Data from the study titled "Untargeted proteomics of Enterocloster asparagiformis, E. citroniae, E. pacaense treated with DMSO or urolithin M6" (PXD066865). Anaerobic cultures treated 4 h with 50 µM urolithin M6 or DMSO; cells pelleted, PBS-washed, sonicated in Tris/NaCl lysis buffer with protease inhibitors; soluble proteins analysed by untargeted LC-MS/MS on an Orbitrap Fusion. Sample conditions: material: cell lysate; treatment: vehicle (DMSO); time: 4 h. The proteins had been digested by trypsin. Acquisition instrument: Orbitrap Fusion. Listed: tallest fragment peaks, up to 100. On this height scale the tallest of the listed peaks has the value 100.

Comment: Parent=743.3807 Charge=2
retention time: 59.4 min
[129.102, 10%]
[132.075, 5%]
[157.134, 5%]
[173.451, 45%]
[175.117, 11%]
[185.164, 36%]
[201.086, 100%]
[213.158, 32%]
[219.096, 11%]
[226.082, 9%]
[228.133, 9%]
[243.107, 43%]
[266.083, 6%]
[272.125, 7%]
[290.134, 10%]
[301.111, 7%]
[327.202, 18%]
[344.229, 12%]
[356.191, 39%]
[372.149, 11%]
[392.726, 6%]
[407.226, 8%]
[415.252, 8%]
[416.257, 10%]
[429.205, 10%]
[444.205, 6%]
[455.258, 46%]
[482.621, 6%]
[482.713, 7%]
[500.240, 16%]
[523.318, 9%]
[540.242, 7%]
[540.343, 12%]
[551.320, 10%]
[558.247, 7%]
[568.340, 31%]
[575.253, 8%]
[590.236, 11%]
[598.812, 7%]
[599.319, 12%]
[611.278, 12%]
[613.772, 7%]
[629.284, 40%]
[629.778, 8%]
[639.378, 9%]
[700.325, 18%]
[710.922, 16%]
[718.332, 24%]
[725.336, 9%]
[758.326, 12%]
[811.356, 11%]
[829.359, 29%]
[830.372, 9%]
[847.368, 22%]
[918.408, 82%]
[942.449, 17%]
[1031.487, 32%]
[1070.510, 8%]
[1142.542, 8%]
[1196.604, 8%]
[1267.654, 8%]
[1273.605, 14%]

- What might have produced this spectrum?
  VLNQIAEKN(deam)GGAAEA
Chance of being right: 95%

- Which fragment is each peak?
  219.096 -> y2 | 290.134 -> y3 | 590.236 -> y7 | 718.332 -> y8 | 847.368 -> y9 | 918.408 -> y10 | 1031.487 -> y11 | 213.158 -> b2 | 327.202 -> b3 | 455.258 -> b4 | 568.340 -> b5 | 639.378 -> b6 | 598.812 -> b12++ | 1267.654 -> b13 | 201.086 -> y2-H2O | 272.125 -> y3-H2O | 700.325 -> y8-H2O | 829.359 -> y9-H2O | 551.320 -> b5-NH3 | 185.164 -> a2 | 540.343 -> a5 | 228.133 -> internal-LN | 243.107 -> internal-NQ | 301.111 -> internal-N(deam)GGA | 356.191 -> internal-LNQ | 444.205 -> internal-AEKN(deam)

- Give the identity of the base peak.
  The m/z 201.086 peak is y2-H2O, meaning the last 2 residues (EA), charge 1+ after loss of water.

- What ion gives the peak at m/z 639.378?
  The m/z 639.378 peak is b6, meaning the first 6 residues (VLNQIA), charge 1+.